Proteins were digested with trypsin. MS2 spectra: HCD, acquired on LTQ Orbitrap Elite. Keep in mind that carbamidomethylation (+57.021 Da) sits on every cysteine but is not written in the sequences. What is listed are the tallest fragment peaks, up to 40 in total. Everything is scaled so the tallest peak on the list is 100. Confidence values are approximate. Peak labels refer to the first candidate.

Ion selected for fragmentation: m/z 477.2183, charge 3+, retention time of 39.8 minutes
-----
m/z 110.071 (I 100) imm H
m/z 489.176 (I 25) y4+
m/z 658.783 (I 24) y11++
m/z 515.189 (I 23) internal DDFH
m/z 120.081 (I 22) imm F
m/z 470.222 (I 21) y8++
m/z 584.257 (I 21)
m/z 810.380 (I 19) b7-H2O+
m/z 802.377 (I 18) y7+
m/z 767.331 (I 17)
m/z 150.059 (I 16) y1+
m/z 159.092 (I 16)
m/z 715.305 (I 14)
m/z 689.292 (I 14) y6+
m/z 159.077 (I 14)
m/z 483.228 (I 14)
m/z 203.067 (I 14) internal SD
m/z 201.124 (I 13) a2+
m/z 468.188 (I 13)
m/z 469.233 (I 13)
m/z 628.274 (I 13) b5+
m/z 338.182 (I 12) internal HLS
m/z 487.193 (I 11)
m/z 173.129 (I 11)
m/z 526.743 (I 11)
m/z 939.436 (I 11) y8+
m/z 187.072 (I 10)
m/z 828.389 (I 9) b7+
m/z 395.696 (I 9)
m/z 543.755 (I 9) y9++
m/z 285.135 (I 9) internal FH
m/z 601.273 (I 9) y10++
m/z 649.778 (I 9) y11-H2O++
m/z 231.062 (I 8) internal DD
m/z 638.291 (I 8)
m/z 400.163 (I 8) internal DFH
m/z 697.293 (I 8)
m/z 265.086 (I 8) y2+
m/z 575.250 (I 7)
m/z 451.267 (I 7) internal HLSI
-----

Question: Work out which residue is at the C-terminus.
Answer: Methionine, M.

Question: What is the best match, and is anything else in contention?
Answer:
1. LDDFHLSIHSDM	firm

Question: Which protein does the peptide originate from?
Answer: Segment polarity protein dishevelled homolog DVL-3 (DVL3, Q92997), residues 401 to 412.

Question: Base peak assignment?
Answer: Assignment for m/z 110.071: imm H, i.e. the immonium ion of histidine.

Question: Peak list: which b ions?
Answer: b5 and b7.

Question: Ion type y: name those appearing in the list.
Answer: y1, y2, y4, y6, y7, y8, y9, y10 and y11.